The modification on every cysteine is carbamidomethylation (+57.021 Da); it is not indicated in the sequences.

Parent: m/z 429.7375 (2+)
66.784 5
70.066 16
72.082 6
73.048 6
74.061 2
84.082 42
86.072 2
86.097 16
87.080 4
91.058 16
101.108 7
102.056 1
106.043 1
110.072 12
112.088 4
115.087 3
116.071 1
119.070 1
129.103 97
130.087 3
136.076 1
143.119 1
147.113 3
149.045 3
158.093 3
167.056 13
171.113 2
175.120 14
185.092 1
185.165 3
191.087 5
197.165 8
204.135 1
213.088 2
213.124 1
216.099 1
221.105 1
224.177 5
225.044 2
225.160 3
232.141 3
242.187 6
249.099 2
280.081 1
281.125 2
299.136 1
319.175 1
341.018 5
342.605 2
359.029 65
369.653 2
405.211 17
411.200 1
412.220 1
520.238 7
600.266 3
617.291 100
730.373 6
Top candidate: KLPDTER (0.99)
Modifications: none | Molecular formula: C36H63N11O13 | Mass error: -0.3 ppm | Cleavages seen: 5 of 6 | Source protein: Ribonuclease E (rne, A0ABY3Z6B9) | Residues: 738-744 | Taxon: Streptomyces rimosus | Measured neutral mass: 857.460 Da | Stretches of unproven order: T5-E6
Labelled peaks: [(175.120, "y1"), (405.211, "y3"), (520.238, "y4"), (617.291, "y5"), (730.373, "y6"), (242.187, "b2"), (158.093, "y1-NH3"), (600.266, "y5-NH3"), (224.177, "b2-H2O"), (225.160, "b2-NH3"), (101.108, "a1"), (70.066, "immonium P"), (74.061, "immonium T"), (84.082, "immonium K-NH3"), (86.097, "immonium L/I"), (102.056, "immonium E"), (112.088, "immonium R-NH3")]

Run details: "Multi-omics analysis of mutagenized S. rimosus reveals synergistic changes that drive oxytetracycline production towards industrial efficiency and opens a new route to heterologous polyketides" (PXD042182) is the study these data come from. This sample is of Streptomyces rimosus subsp. rimosus origin. The sample: material: cells. Digestion: trypsin. Instrument used: Q Exactive HF. Charge deconvolution was applied to those fragments whose charge was readable.